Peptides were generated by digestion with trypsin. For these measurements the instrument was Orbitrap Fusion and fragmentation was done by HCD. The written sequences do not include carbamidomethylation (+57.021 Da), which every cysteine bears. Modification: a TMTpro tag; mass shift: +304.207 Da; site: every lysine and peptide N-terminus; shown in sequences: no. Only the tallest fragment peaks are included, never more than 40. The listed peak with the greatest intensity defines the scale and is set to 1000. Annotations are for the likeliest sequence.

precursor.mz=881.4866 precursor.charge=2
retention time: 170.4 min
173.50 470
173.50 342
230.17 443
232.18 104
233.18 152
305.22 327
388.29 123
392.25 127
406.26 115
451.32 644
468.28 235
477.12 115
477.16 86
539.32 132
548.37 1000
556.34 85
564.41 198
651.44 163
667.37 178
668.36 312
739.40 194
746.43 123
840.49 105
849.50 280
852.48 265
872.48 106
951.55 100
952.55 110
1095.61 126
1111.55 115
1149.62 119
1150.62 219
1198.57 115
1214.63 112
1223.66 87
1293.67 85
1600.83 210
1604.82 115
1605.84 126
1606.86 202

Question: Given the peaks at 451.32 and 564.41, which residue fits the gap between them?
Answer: The step is 113.09; leucine or isoleucine (L/I) has residue mass 113.08 and matches it.

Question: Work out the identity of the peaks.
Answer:
  451.32 y1
  305.22 cleaved tag
  468.28 b1
  564.41 y2
  667.37 b3
  651.44 y3
  539.32 b2
  1095.61 y6
  1111.55 b6
  1198.57 b7
  872.48 precursor-H2O(2+)
  1223.66 y7

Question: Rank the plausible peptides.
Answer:
- YAQWEESLK (confidence 99%)
Looks chimeric with: TFDAIVM[Oxidation]DPK (2+, m/z 880.99): y2 548.37, b3 668.36, b4 739.40, b5 852.48, b6 951.55